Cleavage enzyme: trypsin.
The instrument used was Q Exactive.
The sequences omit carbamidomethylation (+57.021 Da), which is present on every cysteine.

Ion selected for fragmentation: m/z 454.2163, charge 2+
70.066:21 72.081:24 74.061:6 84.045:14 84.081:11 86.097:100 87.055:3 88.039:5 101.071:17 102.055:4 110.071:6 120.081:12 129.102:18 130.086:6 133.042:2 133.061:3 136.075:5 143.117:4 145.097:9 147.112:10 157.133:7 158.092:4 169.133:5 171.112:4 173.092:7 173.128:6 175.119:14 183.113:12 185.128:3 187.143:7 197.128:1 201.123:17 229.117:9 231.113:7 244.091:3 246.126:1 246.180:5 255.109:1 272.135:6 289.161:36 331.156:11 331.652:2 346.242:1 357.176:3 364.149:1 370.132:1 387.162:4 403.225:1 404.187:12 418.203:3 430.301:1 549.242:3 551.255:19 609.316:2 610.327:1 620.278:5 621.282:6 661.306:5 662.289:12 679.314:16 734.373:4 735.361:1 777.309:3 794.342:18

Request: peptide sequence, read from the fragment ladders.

A neutral mass of 906.418 Da follows from the precursor at m/z 454.2163 with charge 2+.

With water plus a proton (19.018) as the starting point, the y ladder from the C-terminus reads:
y1 175.119: +156.101 = R
y2 289.161: +114.042 = N
y3 404.187: +115.026 = D
y4 551.255: +147.068 = F
y5 679.314: +128.059 = Q
y6 794.342: +115.028 = D
From the last y ion up to MH+: 113.08 = L/I

b series, N-terminal residue first, counted from a proton (1.007):
b2 229.117: +228.110 = a gap, perhaps D + L/I, or E + V, or M + P
b3 357.176: +128.059 = Q

Match: LDQFDNR, calculated mass 906.420 Da. The ladders do not distinguish L from I.

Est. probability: 99%
Peak annotations: Q-NH3 immonium at 84.045 | L/I immonium at 86.097 | N immonium at 87.055 | D immonium at 88.039 | Q immonium at 101.071 | F immonium at 120.081 | y1-NH3 at 158.092 | y1 at 175.119 | a2 at 201.123 | b2 at 229.117 | internal DQ at 244.091 | y2-NH3 at 272.135 | y2 at 289.161 | y5-H2O 2+ at 331.156 | b3 at 357.176 | y3-NH3 at 387.162 | y3 at 404.187 | y4 at 551.255 | y5-H2O at 661.306 | y5-NH3 at 662.289 | y5 at 679.314 | y6-NH3 at 777.309 | y6 at 794.342